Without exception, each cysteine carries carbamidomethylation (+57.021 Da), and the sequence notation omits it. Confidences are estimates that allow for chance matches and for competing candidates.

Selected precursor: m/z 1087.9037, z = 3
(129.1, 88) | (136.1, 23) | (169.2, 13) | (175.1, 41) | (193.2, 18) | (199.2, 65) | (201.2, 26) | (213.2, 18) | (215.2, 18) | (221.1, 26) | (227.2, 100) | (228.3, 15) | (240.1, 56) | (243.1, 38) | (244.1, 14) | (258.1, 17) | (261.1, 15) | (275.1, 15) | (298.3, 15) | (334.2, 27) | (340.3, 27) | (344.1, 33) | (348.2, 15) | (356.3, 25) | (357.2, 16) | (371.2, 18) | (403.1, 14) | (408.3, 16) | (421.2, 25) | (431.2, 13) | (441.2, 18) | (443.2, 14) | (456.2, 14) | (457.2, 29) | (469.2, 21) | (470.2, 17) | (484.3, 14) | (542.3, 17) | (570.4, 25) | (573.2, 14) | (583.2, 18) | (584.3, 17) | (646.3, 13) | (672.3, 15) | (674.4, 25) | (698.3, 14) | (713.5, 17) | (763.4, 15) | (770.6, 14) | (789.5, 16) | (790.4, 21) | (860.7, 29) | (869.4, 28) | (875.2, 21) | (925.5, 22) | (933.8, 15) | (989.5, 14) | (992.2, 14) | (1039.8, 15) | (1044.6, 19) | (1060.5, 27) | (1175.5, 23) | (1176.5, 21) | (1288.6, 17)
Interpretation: LLLEKPDMLLLDEPTNHLDAESVAWLER at M+1 - 90%
Elemental formula: C146H234N36O46S
Calculated mass: 3259.6799 Da
Cleavages seen: 12 of 27
Neutral mass: 3260.689 Da (M+1 peak)
Order not shown by the fragments: K5-E13, P14-T15, E21-V23, A24-E27
Peak assignments: 175.1 -> y1, 199.2 -> a2, 227.2 -> b2, 340.3 -> b3, 469.2 -> b4, 674.4 -> y5, 713.5 -> y12 2+, 770.6 -> y13 2+, 869.4 -> y15 2+, 989.5 -> y8, 1060.5 -> y9, 1175.5 -> y10, 1176.5 -> y10 isotope, 1288.6 -> y11

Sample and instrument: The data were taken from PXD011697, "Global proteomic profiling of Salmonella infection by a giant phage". Derived from Salmonella phage SPN3US. Enzymatic digestion was performed using trypsin. Data acquired on Orbitrap Fusion Lumos. Fragments were measured at unit resolution, so match them within 0.5 m/z.